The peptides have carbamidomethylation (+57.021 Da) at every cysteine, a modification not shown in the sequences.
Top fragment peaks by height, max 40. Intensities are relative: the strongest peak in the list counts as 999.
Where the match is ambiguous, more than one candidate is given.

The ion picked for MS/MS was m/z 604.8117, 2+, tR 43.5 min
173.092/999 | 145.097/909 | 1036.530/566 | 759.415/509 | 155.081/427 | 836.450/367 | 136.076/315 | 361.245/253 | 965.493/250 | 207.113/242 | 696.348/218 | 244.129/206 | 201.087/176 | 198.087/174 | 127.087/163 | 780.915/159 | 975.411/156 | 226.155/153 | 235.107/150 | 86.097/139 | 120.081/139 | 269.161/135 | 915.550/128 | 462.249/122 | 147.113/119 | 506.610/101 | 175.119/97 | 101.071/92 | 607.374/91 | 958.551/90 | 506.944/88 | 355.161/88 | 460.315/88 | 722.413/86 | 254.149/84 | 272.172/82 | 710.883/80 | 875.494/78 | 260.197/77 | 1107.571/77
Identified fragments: 86.097 -> Imm-L/I, 120.081 -> Imm-F, 145.097 -> a2, 147.113 -> y1, 155.081 -> b2-18, 173.092 -> b2, 201.087 -> AE internal, 244.129 -> b3, 260.197 -> y2, 355.161 -> b4-18, 361.245 -> y3, 460.315 -> y4, 722.413 -> y6, 836.450 -> y7, 965.493 -> y8, 1036.530 -> y9, 1107.571 -> y10
Putative peptide: TAAENDFVTLK (secure, 99%)
Mods: none
Elemental formula: C53H85N13O19
Backbone bonds with an ion: 9 of 10
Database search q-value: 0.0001
Protein match: Keratin, type II cytoskeletal 2 epidermal (KRT2, P35908)
Organism: Homo sapiens
Observed mass: 1207.609 Da

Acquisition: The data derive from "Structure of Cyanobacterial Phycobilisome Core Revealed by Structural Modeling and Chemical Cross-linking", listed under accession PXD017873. The origin of the sample is Synechocystis sp. PCC 6803 substr. GT-S. Recorded for this sample: treatment: BS3 chemical cross-linking. The digest was prepared with trypsin. Instrument | Q Exactive HF.